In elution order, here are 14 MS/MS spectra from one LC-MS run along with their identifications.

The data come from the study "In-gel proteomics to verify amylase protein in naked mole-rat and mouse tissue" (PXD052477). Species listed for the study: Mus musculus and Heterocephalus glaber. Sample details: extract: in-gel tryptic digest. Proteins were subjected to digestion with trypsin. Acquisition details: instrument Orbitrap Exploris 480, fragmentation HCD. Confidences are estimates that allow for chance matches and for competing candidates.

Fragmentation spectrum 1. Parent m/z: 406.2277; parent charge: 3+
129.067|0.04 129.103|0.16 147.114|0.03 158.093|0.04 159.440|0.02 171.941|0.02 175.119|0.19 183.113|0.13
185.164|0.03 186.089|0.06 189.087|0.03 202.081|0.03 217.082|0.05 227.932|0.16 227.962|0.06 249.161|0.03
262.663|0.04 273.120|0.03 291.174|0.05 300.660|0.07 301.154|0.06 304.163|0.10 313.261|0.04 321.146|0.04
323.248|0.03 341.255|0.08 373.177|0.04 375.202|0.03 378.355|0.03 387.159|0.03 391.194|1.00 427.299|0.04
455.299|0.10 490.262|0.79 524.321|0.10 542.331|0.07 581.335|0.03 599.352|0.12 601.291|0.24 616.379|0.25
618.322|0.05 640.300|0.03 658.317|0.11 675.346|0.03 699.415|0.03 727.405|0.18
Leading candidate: KIVGGSGQVSER (confident)
Peak identities:
* 158.093 = y1-NH3
* 175.119 = y1
* 186.089 = int GQ
* 189.087 = int SE-CO
* 202.081 = int GGS
* 217.082 = int SE
* 262.663 = b6-H2O(2+)
* 273.120 = int SGQ
* 291.174 = b7-H2O(2+)
* 300.660 = y5-H2O(2+)
* 301.154 = y5-NH3(2+)
* 304.163 = y2
* 313.261 = a3
* 323.248 = b3-H2O
* 341.255 = b3
* 391.194 = y3
* 455.299 = b5
* 490.262 = y4
* 524.321 = b6-H2O
* 542.331 = b6
* 581.335 = b7-H2O
* 599.352 = b7
* 601.291 = y5-NH3
* 618.322 = y5
* 658.317 = y6-NH3
* 675.346 = y6
* 699.415 = a8
* 727.405 = b8

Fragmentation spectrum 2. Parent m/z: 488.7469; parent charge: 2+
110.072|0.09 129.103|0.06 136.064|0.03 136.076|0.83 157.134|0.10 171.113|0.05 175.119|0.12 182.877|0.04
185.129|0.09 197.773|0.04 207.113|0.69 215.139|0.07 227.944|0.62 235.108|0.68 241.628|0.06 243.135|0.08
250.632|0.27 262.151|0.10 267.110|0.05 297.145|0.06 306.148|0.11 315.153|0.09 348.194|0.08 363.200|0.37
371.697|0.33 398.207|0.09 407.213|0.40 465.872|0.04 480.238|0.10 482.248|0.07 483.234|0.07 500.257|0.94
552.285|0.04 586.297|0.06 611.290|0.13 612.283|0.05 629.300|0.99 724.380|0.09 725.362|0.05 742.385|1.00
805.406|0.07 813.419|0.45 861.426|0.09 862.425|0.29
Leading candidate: YALEHTSR (confident)
Peak identities:
* 110.072 = Imm-H
* 136.076 = Imm-Y
* 157.134 = int AL-CO
* 175.119 = y1
* 185.129 = int AL
* 207.113 = a2
* 215.139 = int LE-CO
* 235.108 = b2
* 241.628 = y4-H2O(2+)
* 243.135 = int LE
* 250.632 = y4(2+)
* 262.151 = y2
* 267.110 = int EH
* 306.148 = y5-H2O(2+)
* 315.153 = y5(2+)
* 348.194 = b3
* 363.200 = y3
* 371.697 = y6(2+)
* 398.207 = y7-H2O(2+)
* 407.213 = y7(2+)
* 480.238 = precursor-NH3(2+)
* 482.248 = y4-H2O
* 483.234 = y4-NH3
* 500.257 = y4
* 611.290 = y5-H2O
* 612.283 = y5-NH3
* 629.300 = y5
* 724.380 = y6-H2O
* 725.362 = y6-NH3
* 742.385 = y6
* 813.419 = y7

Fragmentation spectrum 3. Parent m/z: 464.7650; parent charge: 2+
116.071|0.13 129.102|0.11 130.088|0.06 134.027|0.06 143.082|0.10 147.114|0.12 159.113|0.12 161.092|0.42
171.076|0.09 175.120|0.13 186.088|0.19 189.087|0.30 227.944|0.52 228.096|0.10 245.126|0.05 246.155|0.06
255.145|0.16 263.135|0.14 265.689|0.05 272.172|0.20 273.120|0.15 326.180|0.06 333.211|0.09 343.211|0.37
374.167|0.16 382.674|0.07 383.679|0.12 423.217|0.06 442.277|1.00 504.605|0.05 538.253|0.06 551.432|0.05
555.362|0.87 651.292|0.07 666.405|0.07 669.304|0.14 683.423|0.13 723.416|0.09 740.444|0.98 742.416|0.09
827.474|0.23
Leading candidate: TSGQIVAPR (confident)
Peak identities:
* 161.092 = a2
* 171.076 = b2-H2O
* 175.120 = y1
* 186.088 = int GQ
* 189.087 = b2
* 228.096 = b3-H2O
* 255.145 = y2-NH3
* 272.172 = y2
* 273.120 = int SGQ
* 326.180 = y3-NH3
* 343.211 = y3
* 374.167 = b4
* 442.277 = y4
* 555.362 = y5
* 683.423 = y6
* 723.416 = y7-NH3
* 740.444 = y7
* 827.474 = y8

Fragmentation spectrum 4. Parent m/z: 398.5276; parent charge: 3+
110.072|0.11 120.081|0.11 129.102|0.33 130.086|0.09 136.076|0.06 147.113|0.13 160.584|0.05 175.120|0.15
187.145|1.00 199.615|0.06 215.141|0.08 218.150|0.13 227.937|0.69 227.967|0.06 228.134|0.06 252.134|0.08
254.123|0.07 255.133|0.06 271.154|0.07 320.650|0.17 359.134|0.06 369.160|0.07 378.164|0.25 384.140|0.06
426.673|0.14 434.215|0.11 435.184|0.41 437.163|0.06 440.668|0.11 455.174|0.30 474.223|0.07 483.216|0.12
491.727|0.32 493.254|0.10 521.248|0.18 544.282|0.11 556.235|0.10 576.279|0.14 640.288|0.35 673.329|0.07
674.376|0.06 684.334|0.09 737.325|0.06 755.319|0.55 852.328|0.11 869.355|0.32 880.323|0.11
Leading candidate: NRYSPGWDAK (fairly confident)
Peak identities:
* 129.102 = y1-H2O
* 130.086 = y1-NH3
* 136.076 = Imm-Y
* 147.113 = y1
* 218.150 = y2
* 254.123 = b2-NH3
* 271.154 = b2
* 434.215 = b3
* 493.254 = a4
* 521.248 = b4
* 576.279 = y5
* 673.329 = y6

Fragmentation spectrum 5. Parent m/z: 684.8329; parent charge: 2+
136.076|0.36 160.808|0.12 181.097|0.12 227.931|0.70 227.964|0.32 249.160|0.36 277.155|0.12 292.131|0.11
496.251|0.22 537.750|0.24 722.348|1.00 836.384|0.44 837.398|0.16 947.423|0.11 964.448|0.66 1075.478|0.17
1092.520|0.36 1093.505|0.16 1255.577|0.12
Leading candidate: IYQQNPEAYSR (confident)
Peak identities:
* 136.076 = Imm-Y
* 249.160 = a2
* 277.155 = b2
* 292.131 = int YQ
* 496.251 = y4
* 537.750 = y9-H2O(2+)
* 722.348 = y6
* 836.384 = y7
* 947.423 = y8-NH3
* 964.448 = y8
* 1075.478 = y9-NH3
* 1255.577 = y10

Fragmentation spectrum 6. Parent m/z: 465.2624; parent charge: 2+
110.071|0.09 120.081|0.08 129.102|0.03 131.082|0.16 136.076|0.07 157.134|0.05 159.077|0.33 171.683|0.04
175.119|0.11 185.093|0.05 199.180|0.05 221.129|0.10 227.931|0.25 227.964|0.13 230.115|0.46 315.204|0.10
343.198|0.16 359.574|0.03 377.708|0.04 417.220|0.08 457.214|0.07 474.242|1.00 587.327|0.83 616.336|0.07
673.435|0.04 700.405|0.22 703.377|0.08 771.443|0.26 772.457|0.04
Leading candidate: SAALLGGGQR (confident)
Peak identities:
* 131.082 = a2
* 159.077 = b2
* 175.119 = y1
* 230.115 = b3
* 315.204 = a4
* 343.198 = b4
* 417.220 = y4
* 457.214 = y5-NH3
* 474.242 = y5
* 587.327 = y6
* 700.405 = y7
* 771.443 = y8

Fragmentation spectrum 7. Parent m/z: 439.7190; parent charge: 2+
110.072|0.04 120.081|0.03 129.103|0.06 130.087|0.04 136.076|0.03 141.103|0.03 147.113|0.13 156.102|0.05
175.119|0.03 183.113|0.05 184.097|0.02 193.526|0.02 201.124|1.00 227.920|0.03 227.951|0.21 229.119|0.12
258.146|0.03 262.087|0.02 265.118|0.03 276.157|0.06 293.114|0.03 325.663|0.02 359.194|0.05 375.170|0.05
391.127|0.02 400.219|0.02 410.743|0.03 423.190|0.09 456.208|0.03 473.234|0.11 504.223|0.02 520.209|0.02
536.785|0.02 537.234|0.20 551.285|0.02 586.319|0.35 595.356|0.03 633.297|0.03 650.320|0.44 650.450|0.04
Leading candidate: DILNM[+15.9949]EK (confident)
Peak identities:
* 129.103 = y1-H2O
* 130.087 = y1-NH3
* 147.113 = y1
* 201.124 = a2
* 229.119 = b2
* 258.146 = y2-H2O
* 262.087 = int NM[+15.9949]
* 276.157 = y2
* 325.663 = y5(2+)
* 359.194 = y3-CH4SO
* 375.170 = int LNM[+15.9949]
* 391.127 = int NM[+15.9949]E
* 423.190 = y3
* 473.234 = y4-CH4SO
* 520.209 = y4-NH3
* 537.234 = y4
* 586.319 = y5-CH4SO
* 633.297 = y5-NH3
* 650.320 = y5

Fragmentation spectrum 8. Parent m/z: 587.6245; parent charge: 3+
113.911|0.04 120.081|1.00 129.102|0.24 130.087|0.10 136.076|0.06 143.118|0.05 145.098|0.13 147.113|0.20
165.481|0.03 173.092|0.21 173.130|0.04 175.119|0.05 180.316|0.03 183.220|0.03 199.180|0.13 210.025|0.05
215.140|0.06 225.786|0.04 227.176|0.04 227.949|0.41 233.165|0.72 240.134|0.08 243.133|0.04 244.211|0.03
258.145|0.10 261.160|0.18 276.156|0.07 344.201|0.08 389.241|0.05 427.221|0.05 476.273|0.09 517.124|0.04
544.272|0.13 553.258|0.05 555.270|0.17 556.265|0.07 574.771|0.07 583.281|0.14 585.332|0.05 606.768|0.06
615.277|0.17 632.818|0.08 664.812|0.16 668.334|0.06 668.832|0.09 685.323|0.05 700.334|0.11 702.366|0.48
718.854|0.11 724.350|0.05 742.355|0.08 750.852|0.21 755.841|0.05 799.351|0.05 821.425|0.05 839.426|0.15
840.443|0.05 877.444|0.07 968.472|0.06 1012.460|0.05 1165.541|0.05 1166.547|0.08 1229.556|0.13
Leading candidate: FLTAVNM[+15.9949]EHPESLEK (confident)
Peak identities:
* 120.081 = Imm-F
* 129.102 = y1-H2O
* 130.087 = y1-NH3
* 145.098 = int TA-CO
* 147.113 = y1
* 173.092 = int TA
* 215.140 = int LT
* 233.165 = a2
* 243.133 = int LE
* 258.145 = y2-H2O
* 261.160 = b2
* 276.156 = y2
* 344.201 = b3-H2O
* 389.241 = y3
* 427.221 = int PESL
* 476.273 = y4
* 556.265 = int PESLE
* 583.281 = y10-CH4SO(2+)
* 606.768 = y10-NH3(2+)
* 615.277 = y10(2+)
* 632.818 = y11-CH4SO(2+)
* 664.812 = y11(2+)
* 668.334 = y12-CH4SO(2+)
* 668.832 = y12-CH4SO(2+) iso1
* 700.334 = y12(2+)
* 702.366 = y6
* 718.854 = y13-CH4SO(2+)
* 750.852 = y13(2+)
* 821.425 = y7-H2O
* 839.426 = y7
* 968.472 = y8
* 1229.556 = y10

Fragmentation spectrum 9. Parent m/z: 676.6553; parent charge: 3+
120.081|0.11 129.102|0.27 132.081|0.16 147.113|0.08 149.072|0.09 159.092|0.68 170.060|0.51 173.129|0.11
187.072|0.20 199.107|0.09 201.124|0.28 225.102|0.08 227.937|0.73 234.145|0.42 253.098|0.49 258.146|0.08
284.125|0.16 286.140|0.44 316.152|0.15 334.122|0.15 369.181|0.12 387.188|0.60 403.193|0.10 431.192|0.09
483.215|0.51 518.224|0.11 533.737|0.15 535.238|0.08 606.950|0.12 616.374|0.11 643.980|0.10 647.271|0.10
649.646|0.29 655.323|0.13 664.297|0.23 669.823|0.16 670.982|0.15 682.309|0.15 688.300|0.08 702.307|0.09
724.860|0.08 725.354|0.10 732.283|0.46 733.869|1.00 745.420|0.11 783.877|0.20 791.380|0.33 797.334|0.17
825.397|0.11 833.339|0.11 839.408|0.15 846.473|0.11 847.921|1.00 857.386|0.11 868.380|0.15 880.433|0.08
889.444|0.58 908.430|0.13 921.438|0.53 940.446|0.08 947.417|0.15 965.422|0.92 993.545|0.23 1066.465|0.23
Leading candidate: WM[+15.9949]IDSRDDFTEERLAK (confident)
Peak identities:
* 120.081 = Imm-F
* 129.102 = y1-H2O
* 147.113 = y1
* 159.092 = Imm-W
* 201.124 = y2-NH3
* 316.152 = int IDS
* 334.122 = b2
* 403.193 = b6(2+)
* 518.224 = b8(2+)
* 616.374 = y5
* 655.323 = precursor-CH4SO(3+)
* 670.982 = precursor-NH3(3+)
* 724.860 = y12-H2O(2+)
* 725.354 = y12-NH3(2+)
* 733.869 = y12(2+)
* 745.420 = y6
* 791.380 = y13(2+)
* 839.408 = y14-NH3(2+)
* 846.473 = y7
* 847.921 = y14(2+)
* 889.444 = y15-CH4SO(2+)
* 921.438 = y15(2+)
* 993.545 = y8

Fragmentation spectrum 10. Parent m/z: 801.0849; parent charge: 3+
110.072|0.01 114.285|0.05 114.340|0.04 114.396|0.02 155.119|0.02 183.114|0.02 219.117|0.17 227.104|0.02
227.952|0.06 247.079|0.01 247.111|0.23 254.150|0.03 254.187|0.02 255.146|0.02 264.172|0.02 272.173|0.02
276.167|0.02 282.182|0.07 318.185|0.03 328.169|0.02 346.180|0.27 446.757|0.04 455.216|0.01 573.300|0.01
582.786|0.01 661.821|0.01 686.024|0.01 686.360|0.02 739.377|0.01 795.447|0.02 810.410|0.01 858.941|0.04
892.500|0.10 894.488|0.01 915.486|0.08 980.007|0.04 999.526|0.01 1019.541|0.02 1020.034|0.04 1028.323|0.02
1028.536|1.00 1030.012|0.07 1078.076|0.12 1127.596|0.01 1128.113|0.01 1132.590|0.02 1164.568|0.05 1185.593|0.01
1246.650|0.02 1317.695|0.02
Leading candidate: M[+15.9949]VVPELDGARAPQEPPQQGLPR (confident)
Peak identities:
* 183.114 = b2-CH4SO
* 219.117 = a2
* 227.104 = int PE
* 247.111 = b2
* 255.146 = y2-NH3
* 272.173 = y2
* 282.182 = b3-CH4SO
* 318.185 = a3
* 328.169 = b3-H2O
* 346.180 = b3
* 446.757 = y8(2+)
* 455.216 = int PELD
* 686.024 = y19(3+)
* 686.360 = y19(3+) iso1
* 795.447 = y7
* 858.941 = y16(2+)
* 892.500 = y8
* 915.486 = y17(2+)
* 980.007 = y18(2+)
* 1019.541 = y19-H2O(2+)
* 1020.034 = y19-H2O(2+) iso1
* 1028.536 = y19(2+)
* 1078.076 = y20(2+)
* 1127.596 = y21(2+)
* 1132.590 = y10-NH3
* 1246.650 = y11
* 1317.695 = y12

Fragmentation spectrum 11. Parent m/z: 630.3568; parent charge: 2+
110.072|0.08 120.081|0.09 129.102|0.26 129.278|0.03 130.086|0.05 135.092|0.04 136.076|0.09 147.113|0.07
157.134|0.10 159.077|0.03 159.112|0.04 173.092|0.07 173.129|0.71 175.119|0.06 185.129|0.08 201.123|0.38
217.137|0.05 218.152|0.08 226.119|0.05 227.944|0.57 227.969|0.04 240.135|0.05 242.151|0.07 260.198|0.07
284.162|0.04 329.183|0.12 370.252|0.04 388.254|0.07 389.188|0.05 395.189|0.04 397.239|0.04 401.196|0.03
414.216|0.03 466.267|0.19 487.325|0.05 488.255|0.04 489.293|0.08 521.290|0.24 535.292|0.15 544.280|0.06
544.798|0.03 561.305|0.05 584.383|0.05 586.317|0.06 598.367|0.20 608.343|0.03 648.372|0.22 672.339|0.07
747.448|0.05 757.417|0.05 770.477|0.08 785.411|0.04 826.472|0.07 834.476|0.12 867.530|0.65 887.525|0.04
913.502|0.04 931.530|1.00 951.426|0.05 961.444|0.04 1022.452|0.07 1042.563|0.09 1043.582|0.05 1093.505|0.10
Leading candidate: SLQPSVLM[+15.9949]QLK (confident)
Peak identities:
* 129.102 = y1-H2O
* 130.086 = y1-NH3
* 147.113 = y1
* 173.129 = a2
* 201.123 = b2
* 226.119 = int QP
* 242.151 = int LQ
* 260.198 = y2
* 284.162 = int PSV
* 329.183 = b3
* 388.254 = y3
* 389.188 = int LM[+15.9949]Q
* 466.267 = y8(2+)
* 488.255 = int VLM[+15.9949]Q
* 521.290 = y9-H2O(2+)
* 535.292 = y4
* 544.280 = int PSVLM[+15.9949]
* 648.372 = y5
* 672.339 = int PSVLM[+15.9949]Q
* 747.448 = y6
* 770.477 = y7-CH4SO
* 834.476 = y7
* 867.530 = y8-CH4SO
* 931.530 = y8
* 1042.563 = y9-NH3

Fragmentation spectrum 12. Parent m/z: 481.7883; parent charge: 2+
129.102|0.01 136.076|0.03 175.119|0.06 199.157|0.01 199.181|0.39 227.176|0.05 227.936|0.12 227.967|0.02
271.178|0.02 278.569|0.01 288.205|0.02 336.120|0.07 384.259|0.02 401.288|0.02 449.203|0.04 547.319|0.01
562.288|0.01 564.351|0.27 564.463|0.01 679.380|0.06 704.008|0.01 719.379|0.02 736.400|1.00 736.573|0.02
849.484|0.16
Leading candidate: LIGDYLLR (confident)
Peak identities:
* 136.076 = Imm-Y
* 175.119 = y1
* 199.181 = a2
* 227.176 = b2
* 271.178 = y2-NH3
* 288.205 = y2
* 336.120 = int GDY
* 384.259 = y3-NH3
* 401.288 = y3
* 449.203 = int IGDY
* 547.319 = y4-NH3
* 562.288 = b5
* 564.351 = y4
* 679.380 = y5
* 719.379 = y6-NH3
* 736.400 = y6
* 849.484 = y7

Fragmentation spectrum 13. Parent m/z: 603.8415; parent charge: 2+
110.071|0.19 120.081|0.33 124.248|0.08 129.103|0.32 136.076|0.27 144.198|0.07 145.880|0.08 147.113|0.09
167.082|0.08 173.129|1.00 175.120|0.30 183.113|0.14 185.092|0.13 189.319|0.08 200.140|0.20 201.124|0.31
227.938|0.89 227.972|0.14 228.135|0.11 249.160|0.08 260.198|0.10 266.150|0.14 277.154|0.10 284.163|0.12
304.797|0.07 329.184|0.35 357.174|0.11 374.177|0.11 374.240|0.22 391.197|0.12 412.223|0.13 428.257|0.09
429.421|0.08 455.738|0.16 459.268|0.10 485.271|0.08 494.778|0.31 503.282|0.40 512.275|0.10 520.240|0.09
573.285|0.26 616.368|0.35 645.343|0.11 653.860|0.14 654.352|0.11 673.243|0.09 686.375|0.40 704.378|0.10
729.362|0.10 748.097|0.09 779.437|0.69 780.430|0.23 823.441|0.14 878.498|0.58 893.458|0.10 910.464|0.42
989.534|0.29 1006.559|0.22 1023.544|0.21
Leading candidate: SLQVYLENLK (confident)
Peak identities:
* 129.103 = y1-H2O
* 136.076 = Imm-Y
* 147.113 = y1
* 173.129 = a2
* 183.113 = b2-H2O
* 200.140 = int QV-CO
* 201.124 = b2
* 228.135 = int QV
* 249.160 = int YL-CO
* 260.198 = y2
* 277.154 = int YL
* 329.184 = b3
* 374.240 = y3
* 391.197 = int QVY
* 428.257 = b4
* 485.271 = y4-H2O
* 494.778 = y8-H2O(2+)
* 503.282 = y4
* 520.240 = int YLEN
* 616.368 = y5
* 779.437 = y6
* 878.498 = y7
* 989.534 = y8-NH3
* 1006.559 = y8

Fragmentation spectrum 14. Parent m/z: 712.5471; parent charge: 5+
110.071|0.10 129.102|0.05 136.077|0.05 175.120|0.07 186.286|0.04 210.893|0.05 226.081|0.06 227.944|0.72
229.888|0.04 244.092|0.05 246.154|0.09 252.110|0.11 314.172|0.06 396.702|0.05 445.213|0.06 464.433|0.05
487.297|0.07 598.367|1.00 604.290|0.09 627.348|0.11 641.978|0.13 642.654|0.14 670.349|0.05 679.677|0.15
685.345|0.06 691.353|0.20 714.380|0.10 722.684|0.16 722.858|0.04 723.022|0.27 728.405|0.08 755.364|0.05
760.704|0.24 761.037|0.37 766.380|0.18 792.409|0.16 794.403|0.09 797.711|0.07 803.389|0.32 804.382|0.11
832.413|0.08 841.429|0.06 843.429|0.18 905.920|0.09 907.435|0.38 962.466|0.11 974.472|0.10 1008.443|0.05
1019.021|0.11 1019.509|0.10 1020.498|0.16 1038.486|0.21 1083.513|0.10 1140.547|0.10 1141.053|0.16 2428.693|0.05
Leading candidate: HNLC[+57.0215]GETEEEKIRVDILENQLMDTGM[+15.9949]QLAR (fairly confident)
Peak identities:
* 110.071 = Imm-H
* 175.120 = y1
* 246.154 = y2
* 252.110 = b2
* 396.702 = y7(2+)
* 445.213 = y8-H2O(2+)
* 487.297 = y4
* 604.290 = b15(3+)
* 641.978 = b16(3+)
* 679.677 = b17(3+)
* 691.353 = y6
* 722.684 = b18(3+)
* 723.022 = b18(3+) iso1
* 728.405 = y7-CH4SO
* 760.704 = b19(3+)
* 761.037 = b19(3+) iso1
* 792.409 = y7
* 803.389 = b20(3+)
* 843.429 = y8-CH4SO
* 905.920 = b15(2+)
* 907.435 = y8
* 962.466 = b16(2+)
* 974.472 = y9-CH4SO
* 1019.021 = b17(2+)
* 1038.486 = y9
* 1083.513 = b18(2+)
* 1140.547 = b19(2+)
* 1141.053 = b19(2+) iso1